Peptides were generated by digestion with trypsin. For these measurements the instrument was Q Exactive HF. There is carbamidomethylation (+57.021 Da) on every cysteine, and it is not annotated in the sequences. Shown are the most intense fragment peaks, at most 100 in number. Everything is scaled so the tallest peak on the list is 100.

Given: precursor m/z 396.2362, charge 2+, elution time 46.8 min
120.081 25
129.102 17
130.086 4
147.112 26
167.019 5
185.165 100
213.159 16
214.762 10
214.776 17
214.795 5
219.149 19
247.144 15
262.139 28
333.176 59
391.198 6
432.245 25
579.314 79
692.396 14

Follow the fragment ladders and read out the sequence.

Neutral precursor mass: 790.458 Da, from m/z 396.2362 at charge 2+.

y-ion series, C-terminus onward, starting at 19.018 (water plus a proton):
y1 147.112: +128.094 = K
y2 262.139: +115.027 = D
y3 333.176: +71.037 = A
y4 432.245: +99.069 = V
y5 579.314: +147.069 = F
y6 692.396: +113.082 = L/I
Whole peptide (MH+) minus the last y ion: 99.07 = V

Matched peptide: VIFVADK. Calculated mass: 790.459 Da. The steps do not tell L from I, so the letters chosen there are not shown by the ladders.

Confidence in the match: high, 99%
Explained peaks: 120.081 -> imm(F); 129.102 -> y1-H2O; 130.086 -> y1-NH3; 147.112 -> y1; 185.165 -> a2; 213.159 -> b2; 219.149 -> FV-CO internal; 247.144 -> FV internal; 262.139 -> y2; 333.176 -> y3; 432.245 -> y4; 579.314 -> y5; 692.396 -> y6